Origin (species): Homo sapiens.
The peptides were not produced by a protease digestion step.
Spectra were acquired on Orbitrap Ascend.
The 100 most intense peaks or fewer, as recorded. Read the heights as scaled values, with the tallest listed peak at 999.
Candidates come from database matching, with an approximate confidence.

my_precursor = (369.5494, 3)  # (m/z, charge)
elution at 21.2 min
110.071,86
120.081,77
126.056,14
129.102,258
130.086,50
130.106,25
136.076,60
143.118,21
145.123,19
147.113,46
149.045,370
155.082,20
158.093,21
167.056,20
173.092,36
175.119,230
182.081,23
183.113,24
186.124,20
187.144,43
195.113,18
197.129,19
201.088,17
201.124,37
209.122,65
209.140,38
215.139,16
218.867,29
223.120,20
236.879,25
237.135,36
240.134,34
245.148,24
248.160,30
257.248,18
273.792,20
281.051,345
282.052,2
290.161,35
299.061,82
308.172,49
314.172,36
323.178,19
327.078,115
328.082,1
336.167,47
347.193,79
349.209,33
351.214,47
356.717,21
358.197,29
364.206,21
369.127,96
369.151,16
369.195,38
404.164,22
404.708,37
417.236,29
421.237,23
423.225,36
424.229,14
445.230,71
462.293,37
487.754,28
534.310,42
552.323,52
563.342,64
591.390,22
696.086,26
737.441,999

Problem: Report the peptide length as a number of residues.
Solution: Peptide length = 10 residues.

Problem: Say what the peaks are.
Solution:
y1-H2O	129.10
imm H	110.07
b4	445.23
y5	563.34
y1-NH3	130.09
b3	308.17
y1	147.11
a2	209.14
y4	462.29
b6-H2O(2+)	314.17
b2	237.14
b3-H2O	290.16
y3	349.21
y2	248.16
a4	417.24
y1-H2O+i	130.11
b8-H2O(2+)	421.24
b4(2+)	223.12
b6(2+)	323.18

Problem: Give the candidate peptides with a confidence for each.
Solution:
1. HVAHVTITTK | 0.99

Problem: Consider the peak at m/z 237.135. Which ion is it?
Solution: The peak at m/z 237.135 is the ion b2, which here means the first 2 residues (HV), charge 1+.

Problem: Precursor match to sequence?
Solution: Calculated m/z 369.5487 implies an error of +1.8 ppm.

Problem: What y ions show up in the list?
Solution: y1, y2, y3, y4 and y5.